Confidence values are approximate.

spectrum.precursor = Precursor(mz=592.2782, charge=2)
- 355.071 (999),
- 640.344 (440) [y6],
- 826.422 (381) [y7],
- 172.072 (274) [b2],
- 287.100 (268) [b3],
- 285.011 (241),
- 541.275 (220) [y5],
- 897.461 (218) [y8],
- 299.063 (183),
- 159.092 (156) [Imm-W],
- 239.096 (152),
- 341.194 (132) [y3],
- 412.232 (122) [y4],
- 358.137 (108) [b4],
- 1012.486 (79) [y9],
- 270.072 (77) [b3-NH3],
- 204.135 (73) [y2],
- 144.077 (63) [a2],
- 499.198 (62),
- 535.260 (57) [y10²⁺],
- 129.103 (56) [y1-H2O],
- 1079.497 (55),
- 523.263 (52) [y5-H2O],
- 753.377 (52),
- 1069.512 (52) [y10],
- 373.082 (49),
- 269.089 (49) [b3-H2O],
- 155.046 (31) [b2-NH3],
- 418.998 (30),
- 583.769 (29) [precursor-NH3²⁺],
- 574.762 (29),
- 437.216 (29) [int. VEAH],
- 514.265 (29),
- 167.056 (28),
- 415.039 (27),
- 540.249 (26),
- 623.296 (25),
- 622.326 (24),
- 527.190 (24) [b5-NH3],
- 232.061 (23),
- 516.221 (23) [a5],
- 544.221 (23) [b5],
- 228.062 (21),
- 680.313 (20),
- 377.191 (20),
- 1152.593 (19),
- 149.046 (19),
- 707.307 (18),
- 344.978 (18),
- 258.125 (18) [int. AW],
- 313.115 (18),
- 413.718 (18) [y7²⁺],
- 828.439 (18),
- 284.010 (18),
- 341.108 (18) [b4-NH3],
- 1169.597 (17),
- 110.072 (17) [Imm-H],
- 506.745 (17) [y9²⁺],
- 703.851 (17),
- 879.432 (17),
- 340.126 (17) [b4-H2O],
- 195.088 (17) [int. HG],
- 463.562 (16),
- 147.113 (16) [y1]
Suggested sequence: NGDAWVEAHGK
Confidence: 0.99
Monoisotopic mass: 1182.5418 Da
Error: +0.1 ppm
Explained intensity: 58%
Bond coverage: 10 of 10
Measured neutral mass: 1182.542 Da
Residues the ladder does not order: none

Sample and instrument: Species: Homo sapiens. MS/MS fragmentation: HCD.